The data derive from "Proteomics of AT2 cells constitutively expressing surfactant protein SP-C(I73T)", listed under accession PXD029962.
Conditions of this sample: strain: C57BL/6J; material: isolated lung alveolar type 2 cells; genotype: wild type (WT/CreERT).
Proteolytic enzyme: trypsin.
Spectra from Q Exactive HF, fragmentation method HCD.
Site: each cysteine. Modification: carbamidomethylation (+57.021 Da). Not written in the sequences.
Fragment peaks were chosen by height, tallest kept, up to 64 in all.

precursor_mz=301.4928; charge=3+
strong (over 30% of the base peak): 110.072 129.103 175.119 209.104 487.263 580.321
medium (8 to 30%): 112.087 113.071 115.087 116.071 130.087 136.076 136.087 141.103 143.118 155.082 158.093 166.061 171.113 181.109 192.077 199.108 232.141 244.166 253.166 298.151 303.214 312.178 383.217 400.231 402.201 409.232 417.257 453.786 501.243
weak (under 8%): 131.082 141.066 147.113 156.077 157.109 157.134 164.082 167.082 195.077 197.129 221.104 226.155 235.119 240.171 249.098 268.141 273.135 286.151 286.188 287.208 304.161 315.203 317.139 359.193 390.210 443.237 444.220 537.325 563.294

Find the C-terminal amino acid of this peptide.
It is arginine (R).

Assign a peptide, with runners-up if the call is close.
1) VCRPGTGR: 99%

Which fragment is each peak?
y1 175.12
y5 487.26
y7++ 402.20
y1-NH3 158.09
y2 232.14
R-NH3 immonium 112.09
y1-H2O 157.11
y4 390.21